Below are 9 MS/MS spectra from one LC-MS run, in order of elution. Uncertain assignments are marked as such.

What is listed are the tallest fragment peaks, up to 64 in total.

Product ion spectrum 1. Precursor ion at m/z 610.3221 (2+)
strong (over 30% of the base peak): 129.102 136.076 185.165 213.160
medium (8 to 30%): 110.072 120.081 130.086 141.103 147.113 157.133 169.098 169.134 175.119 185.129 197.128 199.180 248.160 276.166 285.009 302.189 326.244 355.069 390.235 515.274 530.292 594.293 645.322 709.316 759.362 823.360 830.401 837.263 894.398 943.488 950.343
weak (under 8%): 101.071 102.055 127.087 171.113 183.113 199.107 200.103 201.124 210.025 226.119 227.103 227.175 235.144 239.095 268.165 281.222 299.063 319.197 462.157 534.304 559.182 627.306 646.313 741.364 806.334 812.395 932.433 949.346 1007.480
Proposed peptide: VLIANN[Deamidated]GM[Oxidation]AATK
Assignment confidence: 0.99
Could also be: nothing close
Monoisotopic mass: 1218.6278 Da
Backbone bonds with an ion: 9 of 11
Organism: Phaeodactylum tricornutum
Ions assigned:
- 129.102: y1-H2O+
- 130.086: y1-NH3+
- 147.113: y1+
- 157.133: internal IA-CO
- 185.129: internal IA
- 185.165: a2+
- 199.180: internal LI-CO
- 213.160: b2+
- 227.175: internal LI
- 248.160: y2+
- 319.197: y3+
- 326.244: b3+
- 390.235: y4+
- 530.292: y6-CH4SO+
- 594.293: y6+
- 645.322: y7-CH4SO+
- 709.316: y7+
- 759.362: y8-CH4SO+
- 806.334: y8-NH3+
- 812.395: b8-H2O+
- 823.360: y8+
- 830.401: b8+
- 894.398: y9+
- 943.488: y10-CH4SO+
- 1007.480: y10+

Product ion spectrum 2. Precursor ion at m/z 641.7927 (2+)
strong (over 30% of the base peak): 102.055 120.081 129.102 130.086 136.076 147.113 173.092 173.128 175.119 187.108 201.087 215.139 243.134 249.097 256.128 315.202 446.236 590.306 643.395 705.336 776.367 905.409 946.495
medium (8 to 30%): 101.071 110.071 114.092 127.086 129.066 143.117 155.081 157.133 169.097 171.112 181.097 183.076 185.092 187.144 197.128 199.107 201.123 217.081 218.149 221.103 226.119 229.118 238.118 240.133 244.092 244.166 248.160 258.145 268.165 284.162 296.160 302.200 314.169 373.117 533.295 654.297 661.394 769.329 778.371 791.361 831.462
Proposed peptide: EALEAN[Deamidated]GFQM[Oxidation]R
Assignment confidence: 0.55
Could also be: nothing close
Ions assigned:
- 101.071: imm(Q)
- 102.055: a1+
- 120.081: imm(F)
- 173.092: a2+
- 175.119: y1+
- 183.076: b2-H2O+
- 201.087: b2+
- 296.160: b3-H2O+
- 314.169: b3+
- 590.306: y5-CH4SO+
- 654.297: y5+
- 769.329: y6+
- 776.367: y7-CH4SO+
- 905.409: y8-CH4SO+

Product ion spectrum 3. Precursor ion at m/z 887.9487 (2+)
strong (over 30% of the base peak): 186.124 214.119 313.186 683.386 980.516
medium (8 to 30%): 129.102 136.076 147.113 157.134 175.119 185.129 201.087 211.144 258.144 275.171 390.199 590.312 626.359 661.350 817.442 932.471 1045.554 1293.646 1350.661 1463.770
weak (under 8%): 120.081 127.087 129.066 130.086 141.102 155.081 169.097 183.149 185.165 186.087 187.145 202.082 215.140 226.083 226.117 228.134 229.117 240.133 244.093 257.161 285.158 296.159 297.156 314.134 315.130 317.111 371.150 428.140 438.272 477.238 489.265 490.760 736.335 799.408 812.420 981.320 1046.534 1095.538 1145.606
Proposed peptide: LAENSDVLDGVATVDQK via the M+1 peak
Assignment confidence: 0.99
Could also be: nothing close
Monoisotopic mass: 1772.8792 Da
Backbone bonds with an ion: 10 of 16
Organism: Phaeodactylum tricornutum
Ions assigned:
- 129.102: y1-H2O+
- 130.086: y1-NH3+
- 147.113: y1+
- 157.134: a2+
- 185.129: b2+
- 228.134: internal GVA
- 257.161: y2-H2O+
- 258.144: y2-NH3+
- 275.171: y2+
- 296.159: b3-H2O+
- 315.130: internal AEN
- 317.111: internal NSD
- 390.199: y3+
- 489.265: y4+
- 590.312: y5+
- 661.350: y6+
- 817.442: y8+
- 932.471: y9+
- 1045.554: y10+
- 1095.538: b11-H2O+

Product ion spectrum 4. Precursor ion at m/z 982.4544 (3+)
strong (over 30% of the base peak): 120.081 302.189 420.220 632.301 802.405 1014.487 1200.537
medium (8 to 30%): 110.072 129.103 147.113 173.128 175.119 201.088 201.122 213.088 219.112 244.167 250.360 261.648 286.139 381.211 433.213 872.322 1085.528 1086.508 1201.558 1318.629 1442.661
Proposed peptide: SIEVGHQM[Oxidation]GADQSAFAVDAPDGLPDGSTR via the M+1 peak
Assignment confidence: 0.90
Could also be: nothing close
Monoisotopic mass: 2943.3305 Da
Backbone bonds with an ion: 8 of 28
Organism: Phaeodactylum tricornutum
Ions assigned:
- 110.072: imm(H)
- 120.081: imm(F)
- 173.128: a2+
- 175.119: y1+
- 201.122: b2+
- 213.088: internal PD
- 219.112: internal AF
- 286.139: internal EVG
- 420.220: y4+
- 632.301: y6+
- 802.405: y8+
- 1014.487: y10+
- 1085.528: y11+
- 1200.537: y12+

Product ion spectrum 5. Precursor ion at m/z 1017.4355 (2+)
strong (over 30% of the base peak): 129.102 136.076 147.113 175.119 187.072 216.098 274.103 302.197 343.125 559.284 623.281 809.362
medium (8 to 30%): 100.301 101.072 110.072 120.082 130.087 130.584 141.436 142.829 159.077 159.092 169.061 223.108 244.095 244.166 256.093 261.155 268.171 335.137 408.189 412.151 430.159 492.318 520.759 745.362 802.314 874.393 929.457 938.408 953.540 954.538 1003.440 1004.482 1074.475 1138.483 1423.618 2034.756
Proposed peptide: N[Deamidated]ASSSYGNLAEEWSQM[Oxidation]NK via the M+1 peak
Assignment confidence: 0.90
Could also be: nothing close
Monoisotopic mass: 2031.8480 Da
Backbone bonds with an ion: 9 of 17
Organism: Phaeodactylum tricornutum
Ions assigned:
- 101.072: imm(Q)
- 129.102: y1-H2O+
- 130.087: y1-NH3+
- 136.076: imm(Y)
- 147.113: y1+
- 159.077: a2+
- 159.092: imm(W)
- 169.061: b2-H2O+
- 187.072: b2+
- 216.098: internal SQ
- 256.093: b3-H2O+
- 261.155: y2+
- 274.103: b3+
- 335.137: internal YGN
- 343.125: b4-H2O+
- 408.189: y3+
- 430.159: b5-H2O+
- 559.284: y5-CH4SO+
- 623.281: y5+
- 745.362: y6-CH4SO+
- 809.362: y6+
- 938.408: y7+
- 1138.483: y9+

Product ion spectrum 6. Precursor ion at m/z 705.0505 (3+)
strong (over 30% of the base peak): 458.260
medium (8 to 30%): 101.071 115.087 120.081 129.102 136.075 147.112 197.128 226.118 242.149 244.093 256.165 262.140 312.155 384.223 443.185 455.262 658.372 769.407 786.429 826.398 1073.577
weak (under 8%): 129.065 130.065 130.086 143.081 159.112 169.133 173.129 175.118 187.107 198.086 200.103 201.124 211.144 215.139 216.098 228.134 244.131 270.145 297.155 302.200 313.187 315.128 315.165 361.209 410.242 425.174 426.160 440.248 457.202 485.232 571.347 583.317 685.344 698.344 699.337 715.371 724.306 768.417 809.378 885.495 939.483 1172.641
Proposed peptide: AALQAGADQIVTSVQSIPVDK via the M+2 peak
Assignment confidence: 0.99
Could also be: nothing close
Monoisotopic mass: 2110.1270 Da
Backbone bonds with an ion: 17 of 20
Organism: Phaeodactylum tricornutum
Ions assigned:
- 101.071: imm(Q)
- 115.087: a2+
- 129.065: internal AG
- 129.102: y1-H2O+
- 130.086: y1-NH3+
- 143.081: b2+
- 147.112: y1+
- 159.112: internal SV-CO
- 169.133: internal PV-CO
- 173.129: internal VT-CO
- 187.107: internal SV
- 197.128: internal PV
- 198.086: internal QS-H2O
- 200.103: internal QA
- 201.124: internal VT
- 211.144: internal IP
- 216.098: internal QS
- 228.134: internal VQ
- 242.149: internal LQ
- 244.093: internal DQ
- 244.131: y2-H2O+
- 256.165: b3+
- 262.140: y2+
- 297.155: internal SVQ-H2O
- 312.155: internal PVD
- 313.187: internal ALQ
- 315.128: internal ADQ
- 315.165: internal SVQ
- 361.209: y3+
- 384.223: b4+
- 440.248: y4-H2O+
- 455.262: b5+
- 458.260: y4+
- 571.347: y5+
- 583.317: b7+
- 658.372: y6+
- 698.344: b8+
- 768.417: y7-H2O+
- 769.407: y7-NH3+
- 786.429: y7+
- 809.378: b9-NH3+
- 826.398: b9+
- 885.495: y8+
- 939.483: b10+
- 1073.577: y10+
- 1172.641: y11+

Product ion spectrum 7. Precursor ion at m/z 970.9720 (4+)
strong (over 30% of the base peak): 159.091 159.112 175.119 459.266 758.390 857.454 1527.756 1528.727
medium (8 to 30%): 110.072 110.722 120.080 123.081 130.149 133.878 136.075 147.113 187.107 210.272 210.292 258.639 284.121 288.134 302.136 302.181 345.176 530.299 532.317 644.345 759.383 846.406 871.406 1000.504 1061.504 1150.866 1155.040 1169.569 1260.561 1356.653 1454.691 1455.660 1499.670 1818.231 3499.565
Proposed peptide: VSDAGAVQDREDLLTWVQTEHPDC[Carbamidomethyl]NALVNNAGVQR via the M+3 peak
Assignment confidence: 0.85
Could also be: nothing close
Monoisotopic mass: 3876.8449 Da
Backbone bonds with an ion: 12 of 34
Organism: Phaeodactylum tricornutum
Ions assigned:
- 110.072: imm(H)
- 159.091: imm(W)
- 159.112: a2+
- 175.119: y1+
- 187.107: b2+
- 284.121: b3-H2O+
- 288.134: internal TW
- 302.136: b3+
- 459.266: y4+
- 530.299: y5+
- 644.345: y6+
- 758.390: y7+
- 857.454: y8+
- 1061.504: y19++
- 1356.653: b13+
- 1454.691: b26++
- 1527.756: y14+

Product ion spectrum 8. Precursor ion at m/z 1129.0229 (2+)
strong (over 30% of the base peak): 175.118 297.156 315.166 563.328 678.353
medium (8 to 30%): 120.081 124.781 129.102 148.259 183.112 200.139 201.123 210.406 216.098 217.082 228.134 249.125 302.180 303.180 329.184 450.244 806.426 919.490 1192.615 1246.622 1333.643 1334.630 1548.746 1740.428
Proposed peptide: VTNLSENTSEM[Oxidation]DLQDLFQR via the M+1 peak
Assignment confidence: 0.80
Could also be: VTNLSEN[Deamidated]TSEM[Oxidation]DLQDLFQR (0.15)
Either deamidation, or the instrument picked a heavier isotope.
Organism: Phaeodactylum tricornutum
Ions assigned, assuming the first:
- 120.081: imm(F)
- 175.118: y1+
- 183.112: b2-H2O+
- 200.139: internal NL-CO
- 201.123: b2+
- 216.098: internal TN
- 217.082: internal SE
- 228.134: internal NL
- 297.156: b3-H2O+
- 303.180: y2+
- 315.166: b3+
- 450.244: y3+
- 563.328: y4+
- 678.353: y5+
- 919.490: y7+

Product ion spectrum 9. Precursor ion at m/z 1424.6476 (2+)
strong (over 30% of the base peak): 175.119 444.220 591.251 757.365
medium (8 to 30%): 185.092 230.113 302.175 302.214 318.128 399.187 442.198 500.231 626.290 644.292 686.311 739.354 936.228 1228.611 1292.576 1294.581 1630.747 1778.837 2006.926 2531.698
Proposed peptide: TTDVTGSITQFTADDGSVVEMVM[Oxidation]PGDR via the M+3 peak
Assignment confidence: 0.55
Could also be: nothing close
Ions assigned:
- 175.119: y1+
- 185.092: b2-H2O+
- 230.113: internal TQ
- 318.128: b3+
- 399.187: b4-H2O+
- 444.220: y4+
- 500.231: b5-H2O+
- 591.251: y5+
- 644.292: b7-H2O+
- 757.365: b8-H2O+
- 1292.576: y12+
- 1778.837: b18-H2O+
- 2006.926: b20-H2O+

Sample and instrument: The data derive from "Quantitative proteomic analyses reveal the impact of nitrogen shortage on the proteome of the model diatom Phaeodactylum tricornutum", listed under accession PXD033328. The analysed material came from Phaeodactylum tricornutum. 20 µg protein stacked in NuPAGE gel, in-gel trypsin digestion, tip-based strong cation exchange into 4 fractions, C18 desalting; nanoLC (Reprosil C18, 140 min gradient) on Q Exactive HF, data-dependent MS/MS. The digest was prepared with trypsin. The fragmentation method was HCD, and the measurements were made on Q Exactive HF.